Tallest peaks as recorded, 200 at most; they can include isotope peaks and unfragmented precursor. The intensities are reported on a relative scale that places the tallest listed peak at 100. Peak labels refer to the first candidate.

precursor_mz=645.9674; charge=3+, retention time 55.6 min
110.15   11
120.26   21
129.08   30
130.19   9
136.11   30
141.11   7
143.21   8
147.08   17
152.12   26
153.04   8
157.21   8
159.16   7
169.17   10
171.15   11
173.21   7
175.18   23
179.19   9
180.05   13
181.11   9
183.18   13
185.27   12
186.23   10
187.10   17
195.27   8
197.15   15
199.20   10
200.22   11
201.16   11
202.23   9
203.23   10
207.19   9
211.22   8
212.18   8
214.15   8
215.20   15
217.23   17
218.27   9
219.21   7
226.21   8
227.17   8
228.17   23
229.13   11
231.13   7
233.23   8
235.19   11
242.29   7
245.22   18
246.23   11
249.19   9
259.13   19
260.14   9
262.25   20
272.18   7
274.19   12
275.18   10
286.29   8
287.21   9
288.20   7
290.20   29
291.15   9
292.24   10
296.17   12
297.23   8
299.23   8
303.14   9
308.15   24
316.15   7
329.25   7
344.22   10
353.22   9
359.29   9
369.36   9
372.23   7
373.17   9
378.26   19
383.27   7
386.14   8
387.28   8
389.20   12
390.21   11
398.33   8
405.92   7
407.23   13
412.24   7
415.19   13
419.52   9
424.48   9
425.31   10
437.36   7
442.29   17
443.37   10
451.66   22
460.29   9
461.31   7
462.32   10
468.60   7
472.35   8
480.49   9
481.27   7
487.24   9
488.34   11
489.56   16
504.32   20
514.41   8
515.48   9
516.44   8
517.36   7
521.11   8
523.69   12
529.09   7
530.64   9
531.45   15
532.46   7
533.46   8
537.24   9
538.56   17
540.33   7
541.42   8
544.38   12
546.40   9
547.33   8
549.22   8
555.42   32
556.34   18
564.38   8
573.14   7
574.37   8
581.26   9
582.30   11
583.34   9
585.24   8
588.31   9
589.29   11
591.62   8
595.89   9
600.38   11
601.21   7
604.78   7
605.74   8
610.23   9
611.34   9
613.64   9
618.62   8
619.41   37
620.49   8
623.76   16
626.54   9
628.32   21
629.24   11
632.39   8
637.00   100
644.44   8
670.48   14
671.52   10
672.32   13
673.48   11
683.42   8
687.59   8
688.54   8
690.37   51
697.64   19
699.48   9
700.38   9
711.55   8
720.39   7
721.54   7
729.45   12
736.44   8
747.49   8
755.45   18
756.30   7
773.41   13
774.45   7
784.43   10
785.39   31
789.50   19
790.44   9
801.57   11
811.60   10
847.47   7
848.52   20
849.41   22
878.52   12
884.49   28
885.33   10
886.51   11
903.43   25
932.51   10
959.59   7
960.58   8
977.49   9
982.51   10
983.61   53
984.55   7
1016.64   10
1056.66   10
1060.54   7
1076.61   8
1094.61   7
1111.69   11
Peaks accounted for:
690.37  y7
619.41  y6
903.43  y9 or b7-NH3
175.18  y1
228.17  y2-H2O
504.32  y5
789.50  y8
415.19  b3
672.32  b5
773.41  b6
544.38  b4
582.30  y11(2+)
246.23  y2
1016.64  y10
287.21  b2
790.44  y8 isotope
303.14  y3
620.49  y6 isotope
774.45  b6 isotope
372.23  y4-H2O
ID: [Acetyl]-MIQEQTM[Oxidation]LNVADNSGAR, confident
Mods: acetylation on the N-terminus and oxidation on M7; Calculated mass: 1934.8826 Da; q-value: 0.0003; Measured neutral mass: 1934.880 Da; Residues whose order the peaks leave open: M1-I2, L8-N9, N13-S14

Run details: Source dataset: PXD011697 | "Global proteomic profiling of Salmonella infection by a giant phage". Sample: Salmonella phage SPN3US. Conditions of this sample: material: cells; medium: M9CA medium with glucose. Protease used: trypsin. Recorded on Orbitrap Fusion Lumos. Expect fragment mass errors of up to 0.5 m/z.